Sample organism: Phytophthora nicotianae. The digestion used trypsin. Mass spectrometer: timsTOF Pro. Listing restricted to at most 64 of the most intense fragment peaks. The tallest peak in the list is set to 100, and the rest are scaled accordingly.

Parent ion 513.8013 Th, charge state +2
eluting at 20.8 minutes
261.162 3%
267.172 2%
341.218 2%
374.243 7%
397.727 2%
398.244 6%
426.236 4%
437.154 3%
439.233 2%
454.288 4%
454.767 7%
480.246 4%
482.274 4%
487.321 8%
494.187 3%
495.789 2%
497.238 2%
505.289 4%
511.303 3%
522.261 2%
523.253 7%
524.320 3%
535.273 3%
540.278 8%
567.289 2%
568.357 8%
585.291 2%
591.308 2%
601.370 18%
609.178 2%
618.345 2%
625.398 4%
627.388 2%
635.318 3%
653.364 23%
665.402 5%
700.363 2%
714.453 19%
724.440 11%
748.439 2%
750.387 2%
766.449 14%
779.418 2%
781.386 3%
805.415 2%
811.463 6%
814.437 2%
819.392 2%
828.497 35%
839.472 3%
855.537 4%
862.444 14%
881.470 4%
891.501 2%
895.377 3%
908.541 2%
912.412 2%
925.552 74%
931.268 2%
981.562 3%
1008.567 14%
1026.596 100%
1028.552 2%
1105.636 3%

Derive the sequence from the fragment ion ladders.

Precursor (2+) at m/z 513.8013: neutral mass 1025.588 Da.

y fragments, read from the C-terminus, starting with one water and one proton (19.018):
y(n) 374.243: +355.225 = a stretch that the mass alone does not identify
y(n) 487.321: +113.078 = L/I
y(n) 601.370: +114.049 = N
y(n) 714.453: +113.083 = L/I
y(n) 828.497: +114.044 = N
y(n) 925.552: +97.055 = P
Delta (MH+ - last y): 101.04 = T

b ladder from the N-terminus, baseline proton = 1.007:
b(n) 426.236: +425.229 = a stretch that the mass alone does not identify
b(n) 540.278: +114.042 = N
b(n) 653.364: +113.086 = L/I
b(n) 766.449: +113.085 = L/I
From the final b ion to the whole peptide (MH+ minus water): 242.14 = perhaps E + L/I, or K + N (order unknown)

What the steps support is TPNLNLL<gap 242.14>; they leave the rest open. Mass does not tell L from I, so L stands for either.

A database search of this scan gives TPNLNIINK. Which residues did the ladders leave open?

242.14 Da is NK, whose residues add up to 242.138.
Its calculated mass is 1025.587 Da, and the precursor gives 1025.588.

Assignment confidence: 0.99
Peak assignments:
341.218  LNI internal
374.243  y3
398.244  a4
426.236  b4
439.233  PNLN internal
454.767  y8-NH3++
487.321  y4
505.289  precursor-NH3++
523.253  b5-NH3
540.278  b5
601.370  y5
653.364  b6
665.402  PNLNII internal
714.453  y6
748.439  b7-H2O
766.449  b7
811.463  y7-NH3
828.497  y7
925.552  y8
1026.596  precursor